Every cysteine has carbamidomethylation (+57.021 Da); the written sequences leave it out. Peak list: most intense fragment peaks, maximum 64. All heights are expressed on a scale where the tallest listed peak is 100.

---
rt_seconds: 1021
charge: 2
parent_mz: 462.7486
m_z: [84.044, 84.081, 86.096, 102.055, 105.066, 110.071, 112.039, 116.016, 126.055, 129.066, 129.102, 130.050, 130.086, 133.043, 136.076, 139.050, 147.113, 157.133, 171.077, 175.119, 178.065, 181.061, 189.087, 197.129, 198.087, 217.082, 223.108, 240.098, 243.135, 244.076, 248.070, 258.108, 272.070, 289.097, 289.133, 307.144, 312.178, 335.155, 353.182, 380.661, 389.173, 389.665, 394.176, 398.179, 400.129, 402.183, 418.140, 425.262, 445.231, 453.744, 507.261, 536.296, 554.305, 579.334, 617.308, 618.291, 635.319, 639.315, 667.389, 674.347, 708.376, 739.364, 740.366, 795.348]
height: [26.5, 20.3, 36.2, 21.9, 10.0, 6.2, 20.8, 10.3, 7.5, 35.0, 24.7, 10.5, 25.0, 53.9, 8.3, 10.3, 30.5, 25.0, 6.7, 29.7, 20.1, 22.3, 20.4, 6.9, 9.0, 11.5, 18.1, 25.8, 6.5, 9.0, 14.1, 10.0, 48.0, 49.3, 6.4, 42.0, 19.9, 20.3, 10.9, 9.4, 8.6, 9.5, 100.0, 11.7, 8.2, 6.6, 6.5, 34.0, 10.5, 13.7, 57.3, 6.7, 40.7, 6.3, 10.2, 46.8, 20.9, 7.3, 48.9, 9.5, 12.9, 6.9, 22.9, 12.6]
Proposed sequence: EQLELHR
Conf.: 99%
Molecular formula: C39H65N13O13
Monoisotopic mass: 923.4825 Da
Mass error: +0.2 ppm
Matched intensity: 25%
Bond coverage: 5 of 6
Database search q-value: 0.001
Source protein: Nuclease associated modular domain-containing protein (KIW84_072495, A0A9D4ZV72)
Protein positions: 213-219
Species: Pisum sativum
Stretches of unproven order: E1-Q2
Identified fragments: 667.389 (y5), 554.305 (y4), 86.096 (immonium L/I), 425.262 (y3), 175.119 (y1), 84.044 (immonium E-H2O), 240.098 (b2-H2O), 102.055 (a1), 312.178 (y2), 453.744 (prec-H2O^2+), 353.182 (b3-H2O), 258.108 (b2), 536.296 (y4-H2O), 110.071 (immonium H)

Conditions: Species: Lathyrus oleraceus. The study asks how lipids move from the chloroplast envelope to the thylakoid membrane, testing for direct membrane contacts. Pea chloroplast membranes were split into inner envelope and thylakoid fractions and then separated on continuous sucrose gradients. Serial gradient fractions were profiled by proteomics to find proteins enriched in an intermediate-density membrane population. Experimental condition: material: chloroplast membrane fraction; extract: sucrose gradient membrane fraction, in-gel tryptic digest. Proteins were digested with trypsin. Recorded on Orbitrap Eclipse.